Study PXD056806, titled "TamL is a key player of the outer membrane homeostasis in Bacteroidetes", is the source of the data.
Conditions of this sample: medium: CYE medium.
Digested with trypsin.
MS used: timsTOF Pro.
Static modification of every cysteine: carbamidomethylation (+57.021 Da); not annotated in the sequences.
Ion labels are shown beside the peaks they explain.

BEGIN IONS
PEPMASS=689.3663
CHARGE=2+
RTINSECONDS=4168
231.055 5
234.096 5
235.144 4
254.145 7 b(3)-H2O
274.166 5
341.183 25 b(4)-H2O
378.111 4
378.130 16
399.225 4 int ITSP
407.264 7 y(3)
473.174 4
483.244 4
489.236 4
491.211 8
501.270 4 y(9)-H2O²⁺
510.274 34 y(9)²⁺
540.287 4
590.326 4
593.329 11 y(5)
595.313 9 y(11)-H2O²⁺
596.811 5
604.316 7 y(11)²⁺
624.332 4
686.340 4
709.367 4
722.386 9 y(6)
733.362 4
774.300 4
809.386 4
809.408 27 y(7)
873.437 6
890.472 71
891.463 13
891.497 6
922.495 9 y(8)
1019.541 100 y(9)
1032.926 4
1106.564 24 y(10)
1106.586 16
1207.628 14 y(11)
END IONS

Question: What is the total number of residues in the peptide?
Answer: The peptide is 13 residues long.

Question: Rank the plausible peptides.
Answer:
1. GITSPISEADFIK (prob. 0.99)

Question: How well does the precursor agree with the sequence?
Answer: Against the calculated m/z of 689.3666, the error is -0.5 ppm.

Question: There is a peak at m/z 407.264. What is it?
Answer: Peak m/z 407.264 -> y(3): the last 3 residues (FIK), charge 1+.